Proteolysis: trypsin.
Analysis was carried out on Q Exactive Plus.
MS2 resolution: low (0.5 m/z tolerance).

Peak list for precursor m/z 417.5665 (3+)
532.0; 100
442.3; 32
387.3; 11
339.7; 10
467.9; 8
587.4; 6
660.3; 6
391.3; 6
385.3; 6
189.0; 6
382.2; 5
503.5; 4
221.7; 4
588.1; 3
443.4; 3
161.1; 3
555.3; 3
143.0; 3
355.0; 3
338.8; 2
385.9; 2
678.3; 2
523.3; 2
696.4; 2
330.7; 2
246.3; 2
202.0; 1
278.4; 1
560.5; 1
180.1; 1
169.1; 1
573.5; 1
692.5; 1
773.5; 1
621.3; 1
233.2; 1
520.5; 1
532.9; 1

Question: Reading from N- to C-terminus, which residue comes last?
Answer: Arginine [R].

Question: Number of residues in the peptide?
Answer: The peptide is 12 residues long.

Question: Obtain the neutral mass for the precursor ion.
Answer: 1249.678 Da, i.e. (m/z − 1.00728) × 3.

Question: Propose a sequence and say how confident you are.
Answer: STGAIEHIPVAR
Assignment confidence: 99%

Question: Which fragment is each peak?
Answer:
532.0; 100 y10^2+
442.3; 32 y4
387.3; 11 n/a
339.7; 10 b7-H2O^2+
467.9; 8 y8^2+
587.4; 6 n/a
660.3; 6 n/a
391.3; 6 n/a
385.3; 6 n/a
189.0; 6 b2
382.2; 5 n/a
503.5; 4 n/a
221.7; 4 y4^2+
588.1; 3 n/a
443.4; 3 y4 M+1
161.1; 3 a2
555.3; 3 y5
143.0; 3 n/a
355.0; 3 y10^3+
338.8; 2 n/a
385.9; 2 n/a
678.3; 2 b7-H2O
523.3; 2 n/a
696.4; 2 n/a
330.7; 2 n/a
246.3; 2 n/a
202.0; 1 n/a
278.4; 1 n/a
560.5; 1 n/a
180.1; 1 n/a
169.1; 1 n/a
573.5; 1 n/a
692.5; 1 n/a
773.5; 1 n/a
621.3; 1 n/a
233.2; 1 n/a
520.5; 1 n/a
532.9; 1 n/a

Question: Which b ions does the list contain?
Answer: b2.

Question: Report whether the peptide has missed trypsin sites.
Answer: Count: 0.

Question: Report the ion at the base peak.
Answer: The peak at m/z 532.0 belongs to y10^2+, i.e. the last 10 residues (GAIEHIPVAR), charge 2+.

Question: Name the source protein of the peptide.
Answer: Putative TrmH family tRNA/rRNA methyltransferase YacO (yacO, Q06753), residues 144 to 155.